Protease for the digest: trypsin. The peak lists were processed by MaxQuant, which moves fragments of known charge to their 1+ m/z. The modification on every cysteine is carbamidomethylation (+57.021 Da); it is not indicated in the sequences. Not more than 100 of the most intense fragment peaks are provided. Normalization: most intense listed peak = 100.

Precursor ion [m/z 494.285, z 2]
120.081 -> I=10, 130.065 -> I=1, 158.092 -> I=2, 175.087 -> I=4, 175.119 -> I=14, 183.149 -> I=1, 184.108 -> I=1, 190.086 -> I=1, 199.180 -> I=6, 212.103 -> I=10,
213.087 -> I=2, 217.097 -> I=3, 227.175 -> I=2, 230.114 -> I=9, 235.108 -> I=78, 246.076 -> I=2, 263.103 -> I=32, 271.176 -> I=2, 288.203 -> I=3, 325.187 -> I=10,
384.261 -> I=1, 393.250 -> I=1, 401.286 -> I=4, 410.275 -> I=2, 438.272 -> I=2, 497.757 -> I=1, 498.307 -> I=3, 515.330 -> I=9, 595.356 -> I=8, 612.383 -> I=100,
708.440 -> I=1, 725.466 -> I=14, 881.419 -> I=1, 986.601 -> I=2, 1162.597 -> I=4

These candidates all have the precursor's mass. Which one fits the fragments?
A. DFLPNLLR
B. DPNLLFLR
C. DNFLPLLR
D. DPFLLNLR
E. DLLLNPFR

The answer is A. Matched b and y ions stand at 7 for A, 3 for B, 3 for C, 4 for D and 1 for E.

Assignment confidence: confident
Explained peaks: y5 612.38, a2 235.11, b2 263.10, y6 725.47, y1 175.12, int(LPN) 325.19, immonium F 120.08, int(PN) 212.10, y4 515.33, y5-NH3 595.36, int(LL-CO) 199.18, y3 401.29, y4-NH3 498.31, y2 288.20, int(LPNL) 438.27, y2-NH3 271.18, y1-NH3 158.09, int(LL) 227.18, y6-NH3 708.44, y3-NH3 384.26, int(PN-CO) 184.11